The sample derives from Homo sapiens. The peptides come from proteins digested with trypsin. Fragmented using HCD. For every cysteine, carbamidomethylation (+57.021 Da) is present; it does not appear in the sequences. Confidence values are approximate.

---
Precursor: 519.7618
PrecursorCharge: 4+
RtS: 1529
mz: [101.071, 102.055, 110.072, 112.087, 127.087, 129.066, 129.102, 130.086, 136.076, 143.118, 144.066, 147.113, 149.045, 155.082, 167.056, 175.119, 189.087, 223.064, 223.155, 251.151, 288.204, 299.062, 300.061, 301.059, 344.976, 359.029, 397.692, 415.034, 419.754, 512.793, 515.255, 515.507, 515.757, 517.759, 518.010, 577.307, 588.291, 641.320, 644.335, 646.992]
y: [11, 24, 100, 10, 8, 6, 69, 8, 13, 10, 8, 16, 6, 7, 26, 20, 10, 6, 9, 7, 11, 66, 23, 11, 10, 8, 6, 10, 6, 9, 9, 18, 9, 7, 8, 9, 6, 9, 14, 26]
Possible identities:
* HLREEEEEGEKHRELR - 99%
Chemical formula: C85H138N30O31 | Precursor mass error: +1.8 ppm | Share of listed intensity explained: 41% | Species: Homo sapiens
Peak assignments:
ion	m/z
y(1)	175.119
y(2)	288.204
y(6)++	419.754
y(9)++	577.307
y(15)+++	646.992
b(2)	251.151
b(6)++	397.692
a(2)	223.155
prec-H2O++++	515.255
prec-NH3++++	515.507
imm E	102.055
imm H	110.072
imm R-NH3	112.087
prec-NH3++++ 13C	515.757